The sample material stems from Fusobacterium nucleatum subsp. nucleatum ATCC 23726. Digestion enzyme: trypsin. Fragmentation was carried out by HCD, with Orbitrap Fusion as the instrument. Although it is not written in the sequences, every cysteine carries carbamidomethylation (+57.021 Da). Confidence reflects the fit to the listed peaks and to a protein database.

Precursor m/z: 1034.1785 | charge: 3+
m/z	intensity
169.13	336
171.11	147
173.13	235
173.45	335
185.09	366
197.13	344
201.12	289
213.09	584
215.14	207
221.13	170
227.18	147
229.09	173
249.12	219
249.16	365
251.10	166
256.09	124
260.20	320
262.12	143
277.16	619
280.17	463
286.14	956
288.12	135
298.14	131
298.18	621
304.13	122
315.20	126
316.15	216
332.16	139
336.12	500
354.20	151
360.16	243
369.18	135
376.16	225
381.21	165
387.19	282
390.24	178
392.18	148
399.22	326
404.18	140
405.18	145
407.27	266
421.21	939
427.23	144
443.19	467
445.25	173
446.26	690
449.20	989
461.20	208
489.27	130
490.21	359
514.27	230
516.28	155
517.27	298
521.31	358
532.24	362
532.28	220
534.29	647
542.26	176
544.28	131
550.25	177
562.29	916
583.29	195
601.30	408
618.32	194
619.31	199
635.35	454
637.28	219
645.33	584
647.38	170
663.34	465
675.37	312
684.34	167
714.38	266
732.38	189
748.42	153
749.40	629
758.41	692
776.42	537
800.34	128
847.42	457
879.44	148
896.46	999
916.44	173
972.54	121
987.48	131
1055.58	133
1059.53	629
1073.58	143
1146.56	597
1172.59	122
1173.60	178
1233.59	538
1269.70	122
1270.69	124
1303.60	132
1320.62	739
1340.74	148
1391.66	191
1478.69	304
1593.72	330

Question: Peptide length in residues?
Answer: Its length is 28 residues.

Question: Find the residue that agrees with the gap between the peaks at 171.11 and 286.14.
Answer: For a gap of 115.03, the match is aspartate (D), with residue mass 115.03.

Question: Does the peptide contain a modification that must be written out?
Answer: No modifications to list.

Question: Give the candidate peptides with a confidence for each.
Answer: LGDYILTPVTFSSIDSASSSYFNNNFIK - 99%

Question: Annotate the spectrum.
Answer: 896.46 y7 | 449.20 b4 | 286.14 b3 | 421.21 a4 | 562.29 b5 | 1320.62 y11 | 758.41 b7-H2O | 534.29 a5 | 1059.53 y8 | 749.40 y6 | 298.18 int TPV | 1146.56 y9 | 1233.59 y10 | 776.42 b7 | 336.12 int GDY | 280.17 int TPV-H2O | 635.35 y5 | 490.21 int FNNN | 521.31 y4 | 1593.72 y14 | 399.22 int TPVT | 260.20 y2 | 675.37 b6 | 1478.69 y13 | 387.19 int IDSA | 407.27 y3 | 376.16 int FNN | 532.28 int PVTFS | 316.15 int SID | 619.31 int PVTFSS | 618.32 y5-NH3 | 1391.66 y12 | 732.38 y6-NH3 | 390.24 y3-NH3 | 445.25 int PVTF | 647.38 a6 | 748.42 a7 | 879.44 y7-NH3 | 392.18 int DYI | 171.11 b2 | 1055.58 b10-H2O | 1303.60 y11-NH3 | 298.14 int SID-H2O | 544.28 b5-H2O | 972.54 b9

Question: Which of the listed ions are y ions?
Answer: y2, y3, y4, y5, y6, y7, y8, y9, y10, y11, y12, y13 and y14.

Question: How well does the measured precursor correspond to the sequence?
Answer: The m/z should be 1034.1765 in theory, so the error is +1.9 ppm.

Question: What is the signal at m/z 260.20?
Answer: m/z 260.20: y2, the last 2 residues (IK), charge 1+.

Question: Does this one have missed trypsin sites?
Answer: Count: 0.